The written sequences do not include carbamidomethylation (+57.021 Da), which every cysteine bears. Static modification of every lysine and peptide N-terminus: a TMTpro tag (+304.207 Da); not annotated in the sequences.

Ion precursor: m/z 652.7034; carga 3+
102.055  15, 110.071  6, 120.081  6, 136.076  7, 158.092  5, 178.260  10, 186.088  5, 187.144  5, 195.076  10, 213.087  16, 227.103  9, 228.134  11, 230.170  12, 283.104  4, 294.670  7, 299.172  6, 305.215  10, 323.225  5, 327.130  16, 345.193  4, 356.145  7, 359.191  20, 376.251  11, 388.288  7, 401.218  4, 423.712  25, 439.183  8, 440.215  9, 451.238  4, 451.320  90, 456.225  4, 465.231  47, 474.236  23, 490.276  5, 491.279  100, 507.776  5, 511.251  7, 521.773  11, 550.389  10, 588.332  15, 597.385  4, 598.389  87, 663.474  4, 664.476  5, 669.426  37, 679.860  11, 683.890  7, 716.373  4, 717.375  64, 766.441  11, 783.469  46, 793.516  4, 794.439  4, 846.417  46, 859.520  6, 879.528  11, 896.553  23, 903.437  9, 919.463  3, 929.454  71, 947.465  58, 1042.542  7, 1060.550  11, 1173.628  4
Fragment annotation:
102.06,imm(E)
120.08,imm(F)
158.09,int. NA-CO
186.09,int. NA
213.09,int. DP
227.10,int. PE
228.13,int. LN
299.17,int. LNA
305.22,tag ion
356.15,int. PEE
376.25,b1
451.32,y1
491.28,b2
588.33,b3
598.39,y2
669.43,y3
717.38,b4
766.44,y4-NH3
783.47,y4
846.42,b5
879.53,y5-NH3
896.55,y5
929.45,b6-H2O
947.47,b6
1042.54,b7-H2O
1060.55,b7
1173.63,b8
Sequence: ADPEETILNAFK (99%)
Matched intensity: 70%; Bonds covered: 11 of 11; Protein: Myosin regulatory light chain 2, ventricular/cardiac muscle isoform (Myl2, P51667); Protein positions: 93-104; Precursor neutral mass: 1955.088 Da

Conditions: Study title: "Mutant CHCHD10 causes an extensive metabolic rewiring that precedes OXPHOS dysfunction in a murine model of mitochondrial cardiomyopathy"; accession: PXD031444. Source organism: Mus musculus. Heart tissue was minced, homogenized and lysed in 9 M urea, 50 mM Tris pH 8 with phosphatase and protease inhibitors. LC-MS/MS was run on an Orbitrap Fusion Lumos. Recorded for this sample: material: heart. Protease for the digest: trypsin. Tandem mass spectra were obtained on Orbitrap Fusion Lumos by means of HCD fragmentation.